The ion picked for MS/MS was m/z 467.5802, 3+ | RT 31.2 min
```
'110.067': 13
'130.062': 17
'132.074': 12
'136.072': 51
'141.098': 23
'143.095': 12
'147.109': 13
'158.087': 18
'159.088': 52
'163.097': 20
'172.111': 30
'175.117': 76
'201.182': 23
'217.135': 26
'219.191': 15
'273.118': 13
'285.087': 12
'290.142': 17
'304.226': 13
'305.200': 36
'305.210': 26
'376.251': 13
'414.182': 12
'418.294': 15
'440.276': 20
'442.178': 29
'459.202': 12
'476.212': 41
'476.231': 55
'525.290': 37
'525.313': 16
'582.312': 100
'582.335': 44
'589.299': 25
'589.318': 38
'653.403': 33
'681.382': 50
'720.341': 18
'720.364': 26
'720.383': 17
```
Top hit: [+304.2054]-YGGVMLWDR
Reliability: 0.95
PTMs: an iTRAQ 8-plex tag on the N-terminus
Elemental formula: C57[13C]7H97N16[15N]O16S
Share of listed intensity explained: 43%
Backbone bonds with an ion: 6 of 8
Measured neutral mass: 1399.719 Da
Order not shown by the fragments: Y1-G2, L6-W7
Fragment annotation: 136.072 [imm. Y], 159.088 [imm. W], 175.117 [y1], 273.118 [y2-NH3], 290.142 [y2], 305.210 [whole tag], 440.276 [a1], 525.290 [b2], 582.312 [b3], 589.299 [y4], 681.382 [b4], 720.341 [y5]

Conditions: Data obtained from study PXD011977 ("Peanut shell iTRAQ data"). Organism(s): Arachis hypogaea. Recorded for this sample: run type: fraction series; material: shell; extract: high-pH reversed-phase peptide fraction; itraq channels: mixed treatment conditions. Proteolytic enzyme: trypsin. Measurements were performed with TripleTOF 5600 as the instrument.